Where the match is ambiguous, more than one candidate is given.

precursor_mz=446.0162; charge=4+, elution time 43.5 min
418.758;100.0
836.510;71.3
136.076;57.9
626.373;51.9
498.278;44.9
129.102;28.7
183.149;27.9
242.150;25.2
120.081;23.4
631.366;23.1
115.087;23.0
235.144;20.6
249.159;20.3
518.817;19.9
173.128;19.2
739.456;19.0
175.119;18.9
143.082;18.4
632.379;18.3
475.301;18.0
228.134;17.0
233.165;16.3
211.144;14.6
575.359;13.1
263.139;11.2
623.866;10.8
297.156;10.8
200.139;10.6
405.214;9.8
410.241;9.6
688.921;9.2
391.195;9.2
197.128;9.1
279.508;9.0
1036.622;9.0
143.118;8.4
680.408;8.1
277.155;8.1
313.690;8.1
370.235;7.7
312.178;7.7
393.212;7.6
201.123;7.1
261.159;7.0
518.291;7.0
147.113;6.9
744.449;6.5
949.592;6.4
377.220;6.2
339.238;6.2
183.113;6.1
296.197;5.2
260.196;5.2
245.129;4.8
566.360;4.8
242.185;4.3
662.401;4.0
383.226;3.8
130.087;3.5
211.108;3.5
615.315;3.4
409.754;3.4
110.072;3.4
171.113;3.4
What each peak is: {"y1 +R": 175.12, "y2 +H": 312.18, "y4 +SV": 498.28, "y5 +K": 626.37, "y5^2+": 313.69, "y6 +L": 739.46, "y6^2+": 370.24, "y7 +P": 836.51, "y7^2+": 418.76, "y7^3+": 279.51, "y8 +L": 949.59, "y8^2+": 475.30, "y9 +S": 1036.62, "y9^2+": 518.82, "y10^2+ +L": 575.36, "y11^2+ +N": 632.38, "y12^2+ +L": 688.92, "b2 +AA": 143.08, "b3 +V": 242.15, "b4 +Y": 405.21, "y7-H2O^2+": 409.75, "y7-NH3^2+": 410.24, "y11-NH3^2+": 623.87, "y12-NH3^2+": 680.41, "b6-NH3": 615.32, "a2": 115.09, "a4": 377.22, "AV-CO internal": 143.12, "AV internal": 171.11, "LS-CO internal": 173.13, "LS-H2O internal": 183.11, "LP-CO internal": 183.15, "LN-CO internal": 200.14, "LS internal": 201.12, "LP internal": 211.14, "LN internal": 228.13, "VY-CO internal": 235.14, "LK internal": 242.19, "YL-CO internal": 249.16, "VY internal": 263.14, "YL internal": 277.16, "PLK internal": 339.24, "YLN internal": 391.20, "PLKSVH internal": 662.40, "H immonium": 110.07, "Y immonium": 136.08}
Top hit: AAVYLNLSLPLKSVHR - near certain, 99%
Formula: C82H137N23O21
Theoretical neutral mass: 1780.0359 Da
Mass error: -0.1 ppm
Matched intensity: 82%
Bond coverage: 13 of 15
Precursor neutral mass: 1780.036 Da

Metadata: Experimental condition: run type: standard. Fragmentation by HCD. Material: synthetic peptides.